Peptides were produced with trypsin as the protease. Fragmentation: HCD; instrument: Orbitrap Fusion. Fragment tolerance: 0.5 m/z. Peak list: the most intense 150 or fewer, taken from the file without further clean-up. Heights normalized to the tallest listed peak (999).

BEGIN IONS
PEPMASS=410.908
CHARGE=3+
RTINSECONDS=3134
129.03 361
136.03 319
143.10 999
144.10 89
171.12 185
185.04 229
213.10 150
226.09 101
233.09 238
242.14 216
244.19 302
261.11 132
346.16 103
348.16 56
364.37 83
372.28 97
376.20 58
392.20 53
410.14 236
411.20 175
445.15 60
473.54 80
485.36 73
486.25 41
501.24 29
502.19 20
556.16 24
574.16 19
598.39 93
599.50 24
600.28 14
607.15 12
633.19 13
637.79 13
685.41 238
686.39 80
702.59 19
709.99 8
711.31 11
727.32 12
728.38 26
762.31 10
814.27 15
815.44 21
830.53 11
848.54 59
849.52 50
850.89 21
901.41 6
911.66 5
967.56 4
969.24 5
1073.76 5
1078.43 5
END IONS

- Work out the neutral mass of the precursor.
  The value is 1229.702 Da, the product of (m/z − 1.00728) and 3.

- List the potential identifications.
  GLDPYSILKPK
Assignment confidence: 99%

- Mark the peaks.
  244.19 is y2; 372.28 is y3; 485.36 is y4; 598.39 is y5; 685.41 is y6; 848.54 is y7; 473.54 is y8++; 392.20 is y10+++; 171.12 is b2; 129.03 is y1-H2O; 226.09 is y2-H2O; 728.38 is b7-H2O; 143.10 is a2; 136.03 is immonium Y; 599.50 is y5 M+1; 686.39 is y6 M+1

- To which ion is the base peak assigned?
  The ion observed at m/z 143.10 is a2. It represents the first 2 residues (GL), charge 1+, minus CO.